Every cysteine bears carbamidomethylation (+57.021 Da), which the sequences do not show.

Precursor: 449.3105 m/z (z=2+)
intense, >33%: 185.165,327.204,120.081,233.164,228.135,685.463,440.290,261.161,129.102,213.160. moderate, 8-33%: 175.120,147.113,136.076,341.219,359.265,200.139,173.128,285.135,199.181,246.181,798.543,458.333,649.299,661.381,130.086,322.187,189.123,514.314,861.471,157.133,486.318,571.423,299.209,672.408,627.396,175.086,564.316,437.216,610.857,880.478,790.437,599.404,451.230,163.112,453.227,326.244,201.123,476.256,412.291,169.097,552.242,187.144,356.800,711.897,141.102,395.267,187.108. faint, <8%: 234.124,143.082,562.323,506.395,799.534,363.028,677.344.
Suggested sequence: VLNLVIVK, probability 0.99
Elemental formula: C43H80N10O10
Bonds covered: 7 of 7
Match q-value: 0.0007
From protein: Small ribosomal subunit protein eS6 (RPS6, P62753)
Residues: 108-115
Neutral mass: 896.606 Da
Annotation: y_1 (147.113) | y_2 (246.181) | y_3 (359.265) | y_4 (458.333) | y_5 (571.423) | y_6 (685.463) | y_7 (798.543) | b_2 (213.160) | b_3 (327.204) | b_4 (440.290) | y_1-H2O (129.102) | y_1-NH3 (130.086) | a_2 (185.165) | a_3 (299.209) | a_4 (412.291) | int(LVI) (326.244) | int(LNL) (341.219)

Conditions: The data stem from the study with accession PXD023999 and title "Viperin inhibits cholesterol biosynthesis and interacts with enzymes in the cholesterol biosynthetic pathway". The sample derives from Homo sapiens. Sample conditions: strain: HEK293T; material: cells; genotype: 3x-FLAG-viperin overexpression; treatment: anti-FLAG pull-down; extract: anti-FLAG immunoprecipitation. Proteolytic enzyme: trypsin. Mass spectrometer: Orbitrap Fusion. Fragmentation method: HCD.